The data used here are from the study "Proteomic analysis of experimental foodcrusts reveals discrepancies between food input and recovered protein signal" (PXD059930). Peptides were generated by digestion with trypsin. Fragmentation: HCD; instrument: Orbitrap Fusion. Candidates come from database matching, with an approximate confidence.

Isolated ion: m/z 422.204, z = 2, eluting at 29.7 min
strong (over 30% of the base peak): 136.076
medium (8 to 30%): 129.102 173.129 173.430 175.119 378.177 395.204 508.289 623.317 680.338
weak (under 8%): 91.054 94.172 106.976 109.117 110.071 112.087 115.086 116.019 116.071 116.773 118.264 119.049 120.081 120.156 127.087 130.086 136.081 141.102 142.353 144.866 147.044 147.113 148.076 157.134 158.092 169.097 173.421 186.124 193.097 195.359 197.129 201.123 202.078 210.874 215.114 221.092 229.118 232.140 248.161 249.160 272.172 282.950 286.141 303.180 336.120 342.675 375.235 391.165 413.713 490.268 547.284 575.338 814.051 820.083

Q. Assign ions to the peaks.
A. Imm-R-NH3 at 112.087 | Imm-Y at 136.076 | y1-NH3 at 158.092 | y1 at 175.119 | a2 at 193.097 | internal DI-CO at 201.123 | y2-NH3 at 215.114 | b2 at 221.092 | internal DI at 229.118 | y2 at 232.140 | internal GDI at 286.141 | b3 at 336.120 | y3-NH3 at 378.177 | y3 at 395.204 | y4 at 508.289 | y5 at 623.317 | y6 at 680.338

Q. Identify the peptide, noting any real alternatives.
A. YGDIYGR (prob. 99%)

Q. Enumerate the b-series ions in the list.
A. b2 and b3.